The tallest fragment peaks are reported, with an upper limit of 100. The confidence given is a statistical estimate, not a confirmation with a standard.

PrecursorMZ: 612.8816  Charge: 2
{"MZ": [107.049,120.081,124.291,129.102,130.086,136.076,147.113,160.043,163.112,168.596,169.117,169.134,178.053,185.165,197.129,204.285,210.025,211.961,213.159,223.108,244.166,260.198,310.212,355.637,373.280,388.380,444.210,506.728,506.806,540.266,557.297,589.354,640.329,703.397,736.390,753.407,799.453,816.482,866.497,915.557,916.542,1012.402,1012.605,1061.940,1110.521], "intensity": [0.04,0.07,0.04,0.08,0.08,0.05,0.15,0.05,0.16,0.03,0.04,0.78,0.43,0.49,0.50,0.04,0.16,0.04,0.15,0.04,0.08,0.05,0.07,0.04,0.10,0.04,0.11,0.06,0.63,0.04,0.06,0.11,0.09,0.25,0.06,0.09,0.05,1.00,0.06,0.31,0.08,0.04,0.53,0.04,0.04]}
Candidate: VLPVINSELLK
Est. probability: 0.99
Modified residues: none
Molecular formula: C57H101N13O16
Theoretical neutral mass: 1223.7489 Da
Precursor error: -0.2 ppm
Share of listed intensity explained: 74%
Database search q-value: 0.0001
Neutral mass: 1223.749 Da
Order not shown by the fragments: V1-L2, S7-E8
Annotated peaks:
ion	m/z
y1-H2O	129.102
y1-NH3	130.086
y1	147.113
internal PV-CO	169.134
a2	185.165
internal PV	197.129
b2	213.159
y2	260.198
b3	310.212
y3	373.280
internal INSE	444.210
y9 2+	506.806
y5	589.354
internal PVINSE	640.329
y6	703.397
y7-NH3	799.453
y7	816.482
y8	915.557
y9	1012.605

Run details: Peptides were generated by digestion with trypsin. Fragmentation was carried out by HCD, with Q Exactive as the instrument.